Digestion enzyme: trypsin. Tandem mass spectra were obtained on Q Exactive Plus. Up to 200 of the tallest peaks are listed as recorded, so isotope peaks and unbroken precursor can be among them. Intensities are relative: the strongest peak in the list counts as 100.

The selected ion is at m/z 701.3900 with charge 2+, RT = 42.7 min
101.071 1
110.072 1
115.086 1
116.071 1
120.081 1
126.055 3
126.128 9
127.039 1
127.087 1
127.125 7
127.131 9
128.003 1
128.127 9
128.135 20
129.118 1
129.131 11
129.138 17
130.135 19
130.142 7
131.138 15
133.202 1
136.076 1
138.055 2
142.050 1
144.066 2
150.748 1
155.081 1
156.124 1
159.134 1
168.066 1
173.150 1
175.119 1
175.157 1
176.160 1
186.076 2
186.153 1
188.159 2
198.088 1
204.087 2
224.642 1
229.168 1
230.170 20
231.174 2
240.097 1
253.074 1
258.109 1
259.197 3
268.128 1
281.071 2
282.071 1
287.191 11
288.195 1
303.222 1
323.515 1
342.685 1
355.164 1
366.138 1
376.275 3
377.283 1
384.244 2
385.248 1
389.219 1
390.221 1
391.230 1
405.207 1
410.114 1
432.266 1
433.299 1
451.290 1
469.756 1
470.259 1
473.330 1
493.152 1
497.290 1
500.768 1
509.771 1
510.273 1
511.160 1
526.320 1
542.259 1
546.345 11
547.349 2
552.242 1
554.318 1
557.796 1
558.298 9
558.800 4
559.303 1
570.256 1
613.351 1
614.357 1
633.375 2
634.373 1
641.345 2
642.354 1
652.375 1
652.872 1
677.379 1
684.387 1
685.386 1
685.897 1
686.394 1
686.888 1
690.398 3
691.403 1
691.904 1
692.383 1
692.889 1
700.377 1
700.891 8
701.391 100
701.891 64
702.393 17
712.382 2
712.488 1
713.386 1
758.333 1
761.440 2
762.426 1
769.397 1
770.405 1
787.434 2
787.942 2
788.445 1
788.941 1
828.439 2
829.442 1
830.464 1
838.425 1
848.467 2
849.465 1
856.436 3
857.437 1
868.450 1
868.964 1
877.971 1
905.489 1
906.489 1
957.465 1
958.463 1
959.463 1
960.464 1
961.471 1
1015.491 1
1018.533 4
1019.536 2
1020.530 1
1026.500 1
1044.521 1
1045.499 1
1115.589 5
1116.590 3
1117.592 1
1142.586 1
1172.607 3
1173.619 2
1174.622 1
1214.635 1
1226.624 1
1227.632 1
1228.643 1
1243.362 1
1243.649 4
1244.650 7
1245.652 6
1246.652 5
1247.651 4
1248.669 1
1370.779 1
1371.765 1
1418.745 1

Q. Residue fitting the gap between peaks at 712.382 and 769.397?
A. The observed gap, 57.015, agrees with the residue mass of glycine (G), 57.021.

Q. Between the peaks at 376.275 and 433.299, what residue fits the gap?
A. The separation is 57.024, consistent with glycine (G) at residue mass 57.021.

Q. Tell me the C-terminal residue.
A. It is lysine (K).

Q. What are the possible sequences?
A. (tmt)-GPP(ox)GSAGSP(ox)GK(tmt)
Confidence in the match: very likely, 90%

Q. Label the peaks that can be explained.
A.
126.128 reporter ion
127.125 reporter ion
127.131 reporter ion
128.127 reporter ion
128.135 reporter ion
129.131 reporter ion
129.138 reporter ion
130.135 reporter ion
130.142 reporter ion
131.138 reporter ion
230.170 tag ion
231.174 tag ion isotope
240.097 int(P(ox)GS-H2O)
258.109 int(P(ox)GS)
259.197 a1
268.128 int(PP(ox)G)
287.191 b1
288.195 b1 isotope
355.164 int(PP(ox)GS)
376.275 y1
384.244 b2
385.248 b2 isotope
433.299 y2
497.290 b3
500.768 y9-H2O^2+
509.771 y9^2+
510.273 y9^2+ isotope
526.320 a4
546.345 y3
547.349 y3 isotope
554.318 b4
558.298 y10^2+
558.800 y10^2+ isotope
559.303 y10^2+ 2nd isotope
613.351 a5
614.357 a5 isotope
633.375 y4
634.373 y4 isotope
641.345 b5
642.354 b5 isotope
684.387 a6
685.386 a6 isotope
690.398 y5
691.403 y5 isotope
692.383 precursor-H2O^2+
692.889 precursor-H2O^2+ isotope
701.391 precursor^2+
701.891 precursor^2+ isotope
702.393 precursor^2+ 2nd isotope
712.382 b6
713.386 b6 isotope
761.440 y6
769.397 b7
770.405 b7 isotope
828.439 a8
829.442 a8 isotope
830.464 y7-H2O
838.425 b8-H2O
848.467 y7
849.465 y7 isotope
856.436 b8
857.437 b8 isotope
905.489 y8
906.489 y8 isotope
1018.533 y9
1019.536 y9 isotope
1026.500 b10
1115.589 y10
1116.590 y10 isotope
1117.592 y10 2nd isotope

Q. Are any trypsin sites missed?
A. None present.